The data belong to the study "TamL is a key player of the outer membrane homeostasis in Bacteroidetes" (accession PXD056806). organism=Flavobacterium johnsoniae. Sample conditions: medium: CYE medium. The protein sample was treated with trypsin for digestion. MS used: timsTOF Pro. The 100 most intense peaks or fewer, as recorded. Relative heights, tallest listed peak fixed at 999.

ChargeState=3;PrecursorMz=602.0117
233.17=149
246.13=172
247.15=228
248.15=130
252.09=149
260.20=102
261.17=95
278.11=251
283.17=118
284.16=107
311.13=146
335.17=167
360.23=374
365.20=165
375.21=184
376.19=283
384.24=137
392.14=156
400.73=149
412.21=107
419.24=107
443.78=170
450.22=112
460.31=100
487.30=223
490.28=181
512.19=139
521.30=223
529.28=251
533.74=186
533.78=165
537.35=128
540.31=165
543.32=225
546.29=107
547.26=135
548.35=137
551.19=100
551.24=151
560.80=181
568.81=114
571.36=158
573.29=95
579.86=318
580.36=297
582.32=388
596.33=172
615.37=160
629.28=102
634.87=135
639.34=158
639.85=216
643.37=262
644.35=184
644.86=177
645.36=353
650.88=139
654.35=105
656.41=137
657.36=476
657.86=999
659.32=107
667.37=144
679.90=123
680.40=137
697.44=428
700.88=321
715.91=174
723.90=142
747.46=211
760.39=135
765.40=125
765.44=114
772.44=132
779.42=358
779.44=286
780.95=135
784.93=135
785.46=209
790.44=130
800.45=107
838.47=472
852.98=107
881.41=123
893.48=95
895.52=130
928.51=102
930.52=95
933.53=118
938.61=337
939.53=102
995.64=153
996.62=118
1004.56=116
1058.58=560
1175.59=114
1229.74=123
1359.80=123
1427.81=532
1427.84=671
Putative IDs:
  VFEAGAAYGIKPIGLAAR - 0.99
PTMs: none | Precursor mass error: +5.0 ppm | Backbone bonds with an ion: 10 of 17 | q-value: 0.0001 | From protein: Aminomethyltransferase (gcvT, A0A1M7BDJ6) | Protein's organism: Flavobacterium johnsoniae | Observed mass: 1803.013 Da | Residues the ladder does not order: A4-G5, I10-K11, P12-I13, G14-R18
Assignments:
mz,ion
487.30,y5
697.44,y7
938.61,y9
995.64,y10
579.86,y11^2
1229.74,y12
615.37,y12^2
650.88,y13^2
779.44,y16^2
852.98,y17^2
247.15,b2
376.19,b3
596.33,precursor-17^3
580.36,y11^2 isotope